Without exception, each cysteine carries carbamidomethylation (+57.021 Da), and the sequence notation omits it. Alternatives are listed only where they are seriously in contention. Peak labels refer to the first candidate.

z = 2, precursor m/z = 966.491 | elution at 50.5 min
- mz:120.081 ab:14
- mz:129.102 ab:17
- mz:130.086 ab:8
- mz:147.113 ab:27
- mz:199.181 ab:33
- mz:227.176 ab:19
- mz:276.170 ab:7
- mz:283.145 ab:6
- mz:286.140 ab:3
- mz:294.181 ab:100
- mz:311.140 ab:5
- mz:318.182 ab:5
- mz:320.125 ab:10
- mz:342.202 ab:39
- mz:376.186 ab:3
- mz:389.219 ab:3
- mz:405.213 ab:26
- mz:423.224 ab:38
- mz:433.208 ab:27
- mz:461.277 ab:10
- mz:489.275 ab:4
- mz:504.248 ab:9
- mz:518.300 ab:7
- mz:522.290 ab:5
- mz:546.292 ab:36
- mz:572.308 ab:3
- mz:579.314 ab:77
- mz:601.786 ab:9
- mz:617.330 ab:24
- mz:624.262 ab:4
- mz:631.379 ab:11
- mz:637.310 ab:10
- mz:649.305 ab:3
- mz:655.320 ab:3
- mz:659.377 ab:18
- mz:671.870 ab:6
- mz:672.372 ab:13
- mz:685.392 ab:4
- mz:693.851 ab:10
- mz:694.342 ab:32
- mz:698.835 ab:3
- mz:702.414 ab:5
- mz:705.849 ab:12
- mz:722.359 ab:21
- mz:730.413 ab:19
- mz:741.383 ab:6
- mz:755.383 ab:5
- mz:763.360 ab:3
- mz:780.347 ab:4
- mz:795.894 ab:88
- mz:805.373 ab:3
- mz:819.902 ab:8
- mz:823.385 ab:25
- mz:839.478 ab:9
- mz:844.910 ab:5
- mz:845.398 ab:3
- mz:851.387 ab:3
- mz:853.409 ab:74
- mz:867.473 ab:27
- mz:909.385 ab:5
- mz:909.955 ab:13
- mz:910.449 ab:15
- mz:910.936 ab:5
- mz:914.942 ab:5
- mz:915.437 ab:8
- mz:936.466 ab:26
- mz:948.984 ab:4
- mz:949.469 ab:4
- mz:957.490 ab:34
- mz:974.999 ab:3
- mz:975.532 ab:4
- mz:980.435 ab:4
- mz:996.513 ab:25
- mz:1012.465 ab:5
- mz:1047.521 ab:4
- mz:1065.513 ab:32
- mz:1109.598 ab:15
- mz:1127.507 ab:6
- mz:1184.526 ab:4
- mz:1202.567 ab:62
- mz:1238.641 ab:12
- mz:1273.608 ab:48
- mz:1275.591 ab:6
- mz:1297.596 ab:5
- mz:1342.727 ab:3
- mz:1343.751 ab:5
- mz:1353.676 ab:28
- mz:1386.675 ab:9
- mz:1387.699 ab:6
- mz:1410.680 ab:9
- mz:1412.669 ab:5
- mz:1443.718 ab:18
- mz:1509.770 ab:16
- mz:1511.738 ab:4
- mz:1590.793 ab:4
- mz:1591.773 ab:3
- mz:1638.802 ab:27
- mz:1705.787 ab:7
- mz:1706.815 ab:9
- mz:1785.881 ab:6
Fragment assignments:
* 147.113 = y1 +K
* 294.181 = y2 +F
* 423.224 = y3 +E
* 522.290 = y4 +V
* 579.314 = y5 +G
* 694.342 = y6 +D
* 823.385 = y7 +E
* 936.466 = y8 +I
* 1065.513 = y9 +E
* 1202.567 = y10 +H
* 601.786 = y10++
* 1273.608 = y11 +A
* 637.310 = y11++
* 693.851 = y12++ +L
* 1443.718 = y13 +G
* 722.359 = y13++
* 1590.793 = y14 +F
* 795.894 = y14++
* 853.409 = y15++ +D
* 909.955 = y16++ +I
* 227.176 = b2 +LI
* 342.202 = b3 +D
* 489.275 = b4 +F
* 546.292 = b5 +G
* 659.377 = b6 +L
* 730.413 = b7 +A
* 867.473 = b8 +H
* 996.513 = b9 +E
* 1109.598 = b10 +I
* 1238.641 = b11 +E
* 1353.676 = b12 +D
* 1410.680 = b13 +G
* 705.849 = b13++
* 1509.770 = b14 +V
* 755.383 = b14++
* 1638.802 = b15 +E
* 819.902 = b15++
* 1785.881 = b16 +F
* 129.102 = y1-H2O
* 130.086 = y1-NH3
* 276.170 = y2-H2O
* 405.213 = y3-H2O
* 805.373 = y7-H2O
* 199.181 = a2
* 461.277 = a4
* 518.300 = a5
* 631.379 = a6
* 839.478 = a8
* 957.490 = parent-H2O++
* 286.140 = internal GVE
* 318.182 = internal FGL
* 320.125 = internal DFG
* 376.186 = internal IDF
* 389.219 = internal FGLA
* 433.208 = internal IDFG
* 120.081 = F immonium
* 910.449 = y16++ isotope
Likeliest peptide: LIDFGLAHEIEDGVEFK
ID confidence: high
Mods: none
Molecular formula: C89H134N20O28
Theoretical neutral mass: 1930.9676 Da
Cleavages seen: 16 of 16
Observed mass: 1930.967 Da

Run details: Sample conditions: run type: standard. The experiment used HCD for fragmentation. Sample: chemically synthesised peptides.